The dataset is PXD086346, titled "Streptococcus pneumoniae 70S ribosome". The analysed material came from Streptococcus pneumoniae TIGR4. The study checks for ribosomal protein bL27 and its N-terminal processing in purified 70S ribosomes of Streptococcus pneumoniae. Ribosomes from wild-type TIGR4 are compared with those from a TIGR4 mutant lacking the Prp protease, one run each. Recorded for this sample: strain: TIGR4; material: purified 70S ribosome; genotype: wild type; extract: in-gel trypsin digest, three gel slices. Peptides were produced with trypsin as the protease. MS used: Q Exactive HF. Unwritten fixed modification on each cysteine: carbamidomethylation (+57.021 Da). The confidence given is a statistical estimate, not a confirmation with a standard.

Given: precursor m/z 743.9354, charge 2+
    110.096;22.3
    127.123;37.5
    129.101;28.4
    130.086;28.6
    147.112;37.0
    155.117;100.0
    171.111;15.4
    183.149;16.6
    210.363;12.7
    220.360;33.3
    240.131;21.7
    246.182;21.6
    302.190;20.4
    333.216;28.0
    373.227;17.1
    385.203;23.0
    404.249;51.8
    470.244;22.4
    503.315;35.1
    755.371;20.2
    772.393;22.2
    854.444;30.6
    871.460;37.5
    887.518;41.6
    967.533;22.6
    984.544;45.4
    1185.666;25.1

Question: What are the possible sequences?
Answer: [Delta:H(2)C(2)]-KFANIGDVIVASVK (fairly confident)

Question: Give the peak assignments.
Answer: {"127.123": "a1+", "129.101": "y1-H2O+", "130.086": "y1-NH3+", "147.112": "y1+", "155.117": "b1+", "171.111": "int IG", "246.182": "y2+", "302.190": "b2+", "333.216": "y3+", "373.227": "b3+", "385.203": "int IGDV", "404.249": "y4+", "470.244": "b4-NH3+", "503.315": "y5+", "755.371": "b7-NH3+", "772.393": "b7+", "854.444": "b8-NH3+", "871.460": "b8+", "887.518": "y9+", "967.533": "b9-NH3+", "984.544": "b9+", "1185.666": "y12+"}

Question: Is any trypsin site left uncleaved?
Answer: missed=1; after K1.